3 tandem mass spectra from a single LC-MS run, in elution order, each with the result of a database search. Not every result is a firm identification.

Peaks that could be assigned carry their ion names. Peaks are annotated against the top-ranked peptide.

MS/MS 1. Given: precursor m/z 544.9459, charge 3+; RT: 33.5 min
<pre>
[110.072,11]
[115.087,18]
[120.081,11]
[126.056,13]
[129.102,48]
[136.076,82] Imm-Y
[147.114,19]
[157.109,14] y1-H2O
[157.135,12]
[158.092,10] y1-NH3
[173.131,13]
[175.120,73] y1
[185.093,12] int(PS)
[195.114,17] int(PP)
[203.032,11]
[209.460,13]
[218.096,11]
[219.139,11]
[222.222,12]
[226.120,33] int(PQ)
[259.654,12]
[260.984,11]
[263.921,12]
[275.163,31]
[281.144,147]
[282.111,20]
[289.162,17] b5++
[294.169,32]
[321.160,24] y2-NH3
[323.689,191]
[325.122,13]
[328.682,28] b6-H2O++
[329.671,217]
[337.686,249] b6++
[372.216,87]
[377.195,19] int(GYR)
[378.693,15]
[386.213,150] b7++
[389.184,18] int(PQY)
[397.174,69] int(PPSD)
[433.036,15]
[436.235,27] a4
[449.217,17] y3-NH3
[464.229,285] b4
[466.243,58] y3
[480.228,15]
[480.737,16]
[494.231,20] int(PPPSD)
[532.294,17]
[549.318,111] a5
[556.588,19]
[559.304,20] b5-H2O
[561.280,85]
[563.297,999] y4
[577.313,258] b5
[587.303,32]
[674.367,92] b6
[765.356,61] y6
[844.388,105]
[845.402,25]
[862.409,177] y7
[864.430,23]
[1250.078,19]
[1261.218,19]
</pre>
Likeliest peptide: SGYRLPPPSDPQYR
How sure: 0.99
Also possible: nothing close
PTMs: none | Measured neutral mass: 1631.816 Da

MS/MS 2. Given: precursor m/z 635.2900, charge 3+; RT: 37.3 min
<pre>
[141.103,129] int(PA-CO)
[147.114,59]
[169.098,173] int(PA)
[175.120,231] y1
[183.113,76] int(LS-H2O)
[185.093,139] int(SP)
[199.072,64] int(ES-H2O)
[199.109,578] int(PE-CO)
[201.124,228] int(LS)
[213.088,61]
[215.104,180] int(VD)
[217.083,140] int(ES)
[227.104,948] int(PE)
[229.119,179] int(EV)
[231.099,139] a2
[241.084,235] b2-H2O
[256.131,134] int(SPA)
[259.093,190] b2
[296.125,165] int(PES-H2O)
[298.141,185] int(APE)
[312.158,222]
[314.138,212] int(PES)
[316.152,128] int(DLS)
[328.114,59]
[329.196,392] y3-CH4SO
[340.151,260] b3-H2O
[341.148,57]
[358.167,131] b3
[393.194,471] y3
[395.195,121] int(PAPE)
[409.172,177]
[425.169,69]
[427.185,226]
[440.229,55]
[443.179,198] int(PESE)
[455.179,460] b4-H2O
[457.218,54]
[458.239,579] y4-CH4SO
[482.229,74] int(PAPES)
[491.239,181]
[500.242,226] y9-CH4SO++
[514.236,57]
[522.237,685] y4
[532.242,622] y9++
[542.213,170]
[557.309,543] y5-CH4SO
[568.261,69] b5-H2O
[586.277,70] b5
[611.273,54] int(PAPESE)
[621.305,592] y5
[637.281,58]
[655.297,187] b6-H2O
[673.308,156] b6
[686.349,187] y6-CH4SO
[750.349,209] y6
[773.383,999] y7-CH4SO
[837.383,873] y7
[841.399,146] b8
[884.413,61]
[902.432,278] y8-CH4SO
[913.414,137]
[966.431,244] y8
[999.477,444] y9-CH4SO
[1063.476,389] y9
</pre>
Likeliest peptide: EEVDLSPAPESEVEAM[+15.9949]R
How sure: 0.90
Also possible: nothing close
PTMs: oxidation on M16 | Measured neutral mass: 1902.848 Da

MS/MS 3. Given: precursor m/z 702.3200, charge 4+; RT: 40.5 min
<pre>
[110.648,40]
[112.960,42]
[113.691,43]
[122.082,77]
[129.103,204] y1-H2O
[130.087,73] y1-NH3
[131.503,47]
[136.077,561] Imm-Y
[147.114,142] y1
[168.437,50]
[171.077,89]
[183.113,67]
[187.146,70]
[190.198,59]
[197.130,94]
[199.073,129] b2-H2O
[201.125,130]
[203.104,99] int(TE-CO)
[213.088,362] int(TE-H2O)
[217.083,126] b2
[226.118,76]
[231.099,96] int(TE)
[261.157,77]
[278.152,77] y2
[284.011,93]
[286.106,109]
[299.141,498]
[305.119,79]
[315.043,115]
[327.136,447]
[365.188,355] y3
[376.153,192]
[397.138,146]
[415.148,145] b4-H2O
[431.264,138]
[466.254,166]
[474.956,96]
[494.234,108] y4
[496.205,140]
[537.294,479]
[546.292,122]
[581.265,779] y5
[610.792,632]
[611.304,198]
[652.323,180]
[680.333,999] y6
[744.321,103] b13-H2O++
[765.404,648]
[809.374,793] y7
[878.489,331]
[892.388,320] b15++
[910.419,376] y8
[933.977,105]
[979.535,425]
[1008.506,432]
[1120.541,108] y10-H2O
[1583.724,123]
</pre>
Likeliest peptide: ESESVSKEEKEQN[+0.9840]YDLTEVSESMK
How sure: 0.55
Also possible: ESESVSKEEKEQ[+0.9840]NYDLTEVSESMK 0.30
Measured neutral mass: 2805.251 Da

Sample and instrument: Organism(s): Homo sapiens. Proteins were proteolysed with trypsin. Fragmented by HCD.